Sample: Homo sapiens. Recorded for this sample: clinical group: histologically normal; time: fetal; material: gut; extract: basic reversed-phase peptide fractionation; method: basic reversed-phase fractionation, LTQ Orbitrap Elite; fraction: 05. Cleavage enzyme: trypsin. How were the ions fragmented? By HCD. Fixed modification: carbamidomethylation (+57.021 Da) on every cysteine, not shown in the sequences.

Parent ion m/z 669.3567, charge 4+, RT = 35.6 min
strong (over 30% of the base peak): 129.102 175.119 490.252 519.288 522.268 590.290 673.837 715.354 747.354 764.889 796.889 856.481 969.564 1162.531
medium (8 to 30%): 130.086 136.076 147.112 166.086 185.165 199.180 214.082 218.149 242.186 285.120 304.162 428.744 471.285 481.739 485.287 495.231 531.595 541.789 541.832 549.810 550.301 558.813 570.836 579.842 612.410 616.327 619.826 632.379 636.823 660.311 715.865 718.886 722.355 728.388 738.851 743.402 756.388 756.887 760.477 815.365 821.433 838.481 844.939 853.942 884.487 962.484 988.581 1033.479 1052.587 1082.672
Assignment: IKKLEDEILVM(+15.99)DDQNNKLSKER
Chance of being right: 99%
Mods: oxidation on M11; Intensity explained: 48%; Backbone bonds with an ion: 14 of 21; Protein match: Myosin-11 (MYH11, P35749); Location: 980-1001; Protein's organism: Homo sapiens
Annotated peaks:
  175.119 y1
  747.354 y12²⁺
  715.354 y12-CH4SO²⁺
  856.481 b7
  796.889 y13²⁺
  969.564 b8
  764.889 y13-CH4SO²⁺
  519.288 y4
  673.837 y11²⁺
  632.379 y5
  558.813 y9²⁺
  760.477 y6
  616.327 y10²⁺
  838.481 b7-H2O
  485.287 b8²⁺
  550.301 y9-NH3²⁺
  612.410 b5
  738.851 y12-NH3²⁺
  304.162 y2
  549.810 y9-H2O²⁺
  541.832 b9²⁺
  428.744 b7²⁺
  531.595 y13³⁺
  242.186 b2